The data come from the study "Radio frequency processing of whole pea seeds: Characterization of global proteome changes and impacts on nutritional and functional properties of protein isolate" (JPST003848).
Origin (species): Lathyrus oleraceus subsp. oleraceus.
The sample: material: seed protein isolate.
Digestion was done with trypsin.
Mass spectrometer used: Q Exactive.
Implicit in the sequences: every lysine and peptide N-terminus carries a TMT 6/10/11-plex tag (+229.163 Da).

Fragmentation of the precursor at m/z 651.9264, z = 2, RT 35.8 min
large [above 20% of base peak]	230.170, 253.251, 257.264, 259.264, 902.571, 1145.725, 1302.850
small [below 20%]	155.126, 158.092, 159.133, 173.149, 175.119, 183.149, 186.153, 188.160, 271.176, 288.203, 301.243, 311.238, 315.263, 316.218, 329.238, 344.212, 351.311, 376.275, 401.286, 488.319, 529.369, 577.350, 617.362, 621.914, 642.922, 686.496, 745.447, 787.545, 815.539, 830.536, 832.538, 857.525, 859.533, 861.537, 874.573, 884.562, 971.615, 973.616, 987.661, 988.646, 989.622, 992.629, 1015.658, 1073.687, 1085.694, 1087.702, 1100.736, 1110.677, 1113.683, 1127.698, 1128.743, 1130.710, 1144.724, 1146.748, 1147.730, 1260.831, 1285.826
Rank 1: VKESIIR
Posterior probability: 90%
Modifications: only the fixed ones
Calculated mass: 1301.8437 Da
Precursor mass error: -4.2 ppm
Matched intensity: 44%
Bonds covered: 6 of 6
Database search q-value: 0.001
From protein: Cupin type-1 domain-containing protein (KIW84_032049, A0A9D4XTC5)
Residues: 229-235
Species: Pisum sativum
Measured neutral mass: 1301.838 Da
Stretches of unproven order: none
Labelled peaks:
mz,ion
158.09,y1-17
175.12,y1
230.17,intact tag
271.18,y2-17
288.20,y2
301.24,a1
329.24,b1
401.29,y3
488.32,y4
617.36,y5
642.92,prec-18^2
686.50,b2
787.55,a3
815.54,b3
874.57,a4
884.56,b4-18
902.57,b4
987.66,a5
1015.66,b5
1128.74,b6
1302.85,prec